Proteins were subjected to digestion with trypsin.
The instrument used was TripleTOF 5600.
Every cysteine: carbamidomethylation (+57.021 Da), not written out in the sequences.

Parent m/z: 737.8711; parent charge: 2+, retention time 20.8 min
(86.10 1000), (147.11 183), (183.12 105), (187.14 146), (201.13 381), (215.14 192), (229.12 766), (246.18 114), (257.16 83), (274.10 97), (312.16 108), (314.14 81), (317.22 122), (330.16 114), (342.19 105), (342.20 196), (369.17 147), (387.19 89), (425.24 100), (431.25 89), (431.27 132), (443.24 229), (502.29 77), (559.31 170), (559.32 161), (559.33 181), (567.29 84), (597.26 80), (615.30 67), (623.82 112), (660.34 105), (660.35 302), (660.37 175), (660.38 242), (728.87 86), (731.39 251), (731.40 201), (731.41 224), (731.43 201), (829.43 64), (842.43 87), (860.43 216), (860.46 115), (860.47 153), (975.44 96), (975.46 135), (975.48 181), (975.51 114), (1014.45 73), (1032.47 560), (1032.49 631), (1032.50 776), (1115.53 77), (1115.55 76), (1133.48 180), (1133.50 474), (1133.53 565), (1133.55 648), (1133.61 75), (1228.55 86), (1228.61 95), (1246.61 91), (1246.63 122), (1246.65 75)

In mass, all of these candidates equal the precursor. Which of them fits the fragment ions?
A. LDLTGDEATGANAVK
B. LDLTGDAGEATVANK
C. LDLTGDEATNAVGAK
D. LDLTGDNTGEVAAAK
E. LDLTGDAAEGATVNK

Select A (LDLTGDEATGANAVK).

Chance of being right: 0.99
Labelled peaks: L/I immonium at 86.10; y1 at 147.11; int. LT-CO at 187.14; a2 at 201.13; int. LT at 215.14; b2 at 229.12; y2 at 246.18; int. TGD at 274.10; y3 at 317.22; b3 at 342.20; b4-H2O at 425.24; y4 at 431.27; b4 at 443.24; y5 at 502.29; y6 at 559.32; b6 at 615.30; y13 2+ at 623.82; y7 at 660.37; p-H2O 2+ at 728.87; y8 at 731.41; y9-H2O at 842.43; y9 at 860.46; y10 at 975.48; y11 at 1032.50; y12-H2O at 1115.53; y12 at 1133.55; y13-H2O at 1228.61; y13 at 1246.63